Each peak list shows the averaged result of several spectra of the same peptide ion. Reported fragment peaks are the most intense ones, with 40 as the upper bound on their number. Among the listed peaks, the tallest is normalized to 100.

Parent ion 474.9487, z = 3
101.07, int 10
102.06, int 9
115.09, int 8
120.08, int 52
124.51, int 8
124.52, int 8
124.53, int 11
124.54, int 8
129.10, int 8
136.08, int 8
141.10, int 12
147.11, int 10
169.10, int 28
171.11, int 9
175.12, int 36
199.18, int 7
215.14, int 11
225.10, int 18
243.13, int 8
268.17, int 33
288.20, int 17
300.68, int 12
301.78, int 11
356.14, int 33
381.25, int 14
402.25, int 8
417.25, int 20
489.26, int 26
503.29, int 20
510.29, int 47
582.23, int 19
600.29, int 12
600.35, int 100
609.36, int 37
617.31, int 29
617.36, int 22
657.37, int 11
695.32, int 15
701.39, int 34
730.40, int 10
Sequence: PAVLEVITPTQVR (0.99)
Chemical formula: C64H111N17O19
Calculated mass: 1421.8242 Da
Explained intensity: 54%
Taxon: Escherichia coli
Order taken from the database: P1-A2, Q11-V12
Ion assignments:
mz,ion
175.12,y1 +R
402.25,y3 +QV
503.29,y4 +T
600.35,y5 +P
300.68,y5²⁺
701.39,y6 +T
169.10,b2 +PA
268.17,b3 +V
381.25,b4 +L
510.29,b5 +E
609.36,b6 +V
141.10,a2
171.11,internal AV
215.14,internal IT
243.13,internal LE
101.07,Q immonium
102.06,E immonium

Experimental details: The sample was taken from Escherichia coli. Acquired with HCD fragmentation.